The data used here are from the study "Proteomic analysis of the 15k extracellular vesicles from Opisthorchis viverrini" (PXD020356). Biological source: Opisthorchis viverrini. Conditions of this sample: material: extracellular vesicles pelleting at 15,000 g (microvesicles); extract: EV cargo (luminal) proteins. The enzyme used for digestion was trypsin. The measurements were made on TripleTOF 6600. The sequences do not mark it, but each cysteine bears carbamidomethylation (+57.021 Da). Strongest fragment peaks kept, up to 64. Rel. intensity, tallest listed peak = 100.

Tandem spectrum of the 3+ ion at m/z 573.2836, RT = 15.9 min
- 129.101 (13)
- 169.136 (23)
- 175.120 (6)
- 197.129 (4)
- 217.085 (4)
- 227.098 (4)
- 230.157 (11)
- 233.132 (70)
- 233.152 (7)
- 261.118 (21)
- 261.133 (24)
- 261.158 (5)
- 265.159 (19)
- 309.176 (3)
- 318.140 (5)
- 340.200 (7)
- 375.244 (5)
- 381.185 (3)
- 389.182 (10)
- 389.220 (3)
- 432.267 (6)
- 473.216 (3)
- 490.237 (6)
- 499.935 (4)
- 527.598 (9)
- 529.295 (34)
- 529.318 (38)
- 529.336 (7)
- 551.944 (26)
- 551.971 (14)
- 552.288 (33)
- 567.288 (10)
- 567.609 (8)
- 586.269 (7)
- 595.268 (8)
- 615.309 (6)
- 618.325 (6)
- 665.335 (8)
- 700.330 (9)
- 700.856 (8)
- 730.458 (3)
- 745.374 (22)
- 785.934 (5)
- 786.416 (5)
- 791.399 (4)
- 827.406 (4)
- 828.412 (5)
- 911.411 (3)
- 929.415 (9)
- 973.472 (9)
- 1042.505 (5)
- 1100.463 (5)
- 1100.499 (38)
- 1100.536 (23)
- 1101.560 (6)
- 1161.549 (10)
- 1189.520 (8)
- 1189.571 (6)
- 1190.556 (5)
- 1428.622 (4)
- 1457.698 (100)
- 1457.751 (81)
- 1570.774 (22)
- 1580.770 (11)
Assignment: M(+15.99)LGATKPEESEPGSIR (prob. 99%)
Elemental formula: C71H120N20O27S
Calculated monoisotopic mass: 1716.8353 Da
Explained intensity: 44%
Bonds covered: 8 of 15
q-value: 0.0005
Taxon: Opisthorchis viverrini
Matched peaks: y1+ = 175.120; b2-CH4SO+ = 197.129; a2+ = 233.132; y5++ = 265.159; b4+ = 389.182; b5+ = 490.237; y5+ = 529.318; precursor-H2O+++ = 567.288; precursor-NH3+++ = 567.609; b11-H2O++ = 586.269; b11++ = 595.268; b6+ = 618.325; y12++ = 665.335; y13++ = 700.856; y7+ = 745.374; b8-NH3+ = 827.406; b9+ = 973.472; b10-H2O+ = 1042.505; y10+ = 1100.536; a11+ = 1161.549; b11+ = 1189.520; y14+ = 1457.698